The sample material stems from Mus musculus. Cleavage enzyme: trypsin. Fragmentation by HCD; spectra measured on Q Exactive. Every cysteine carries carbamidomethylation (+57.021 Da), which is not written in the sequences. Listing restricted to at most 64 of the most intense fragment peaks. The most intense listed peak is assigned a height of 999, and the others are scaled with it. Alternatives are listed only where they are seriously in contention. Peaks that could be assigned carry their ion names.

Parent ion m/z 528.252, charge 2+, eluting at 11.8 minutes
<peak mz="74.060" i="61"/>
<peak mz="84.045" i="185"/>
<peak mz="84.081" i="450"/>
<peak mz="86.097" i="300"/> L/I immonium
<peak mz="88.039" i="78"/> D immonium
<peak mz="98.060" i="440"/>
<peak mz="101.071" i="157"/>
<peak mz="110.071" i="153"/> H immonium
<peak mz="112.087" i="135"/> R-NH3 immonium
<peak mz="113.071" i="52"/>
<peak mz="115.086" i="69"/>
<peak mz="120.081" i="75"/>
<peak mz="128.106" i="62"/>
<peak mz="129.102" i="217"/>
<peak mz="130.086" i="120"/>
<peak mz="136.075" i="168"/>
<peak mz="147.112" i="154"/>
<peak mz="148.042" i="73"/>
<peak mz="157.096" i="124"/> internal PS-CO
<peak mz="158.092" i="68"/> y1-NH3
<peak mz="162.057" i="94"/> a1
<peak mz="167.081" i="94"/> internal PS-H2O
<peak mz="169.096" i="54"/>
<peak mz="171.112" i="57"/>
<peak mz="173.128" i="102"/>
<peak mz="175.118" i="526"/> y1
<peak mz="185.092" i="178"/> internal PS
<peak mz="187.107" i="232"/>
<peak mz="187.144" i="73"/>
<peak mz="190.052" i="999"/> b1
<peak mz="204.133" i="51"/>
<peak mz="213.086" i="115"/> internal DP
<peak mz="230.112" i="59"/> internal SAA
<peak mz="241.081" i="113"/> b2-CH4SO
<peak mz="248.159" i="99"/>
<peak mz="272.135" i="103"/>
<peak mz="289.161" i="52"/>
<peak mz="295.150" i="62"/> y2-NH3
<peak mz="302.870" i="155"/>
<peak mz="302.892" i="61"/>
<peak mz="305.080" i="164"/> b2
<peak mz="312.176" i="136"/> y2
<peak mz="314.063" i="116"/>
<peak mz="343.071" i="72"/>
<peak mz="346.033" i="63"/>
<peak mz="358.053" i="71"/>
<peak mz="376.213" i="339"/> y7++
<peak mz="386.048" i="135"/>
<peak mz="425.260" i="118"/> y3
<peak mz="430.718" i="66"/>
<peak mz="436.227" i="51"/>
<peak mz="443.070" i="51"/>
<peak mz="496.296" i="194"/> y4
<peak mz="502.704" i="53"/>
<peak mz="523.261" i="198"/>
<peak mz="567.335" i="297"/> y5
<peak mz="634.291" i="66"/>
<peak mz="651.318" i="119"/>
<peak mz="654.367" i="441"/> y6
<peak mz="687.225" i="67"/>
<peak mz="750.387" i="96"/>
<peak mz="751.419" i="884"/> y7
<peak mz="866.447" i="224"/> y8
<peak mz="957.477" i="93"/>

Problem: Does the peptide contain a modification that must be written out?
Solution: Yes, acetylation on the N-terminus and oxidation on M1.

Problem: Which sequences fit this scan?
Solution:
- (+42.01)-M(+15.99)DPSAALHR, probability 99%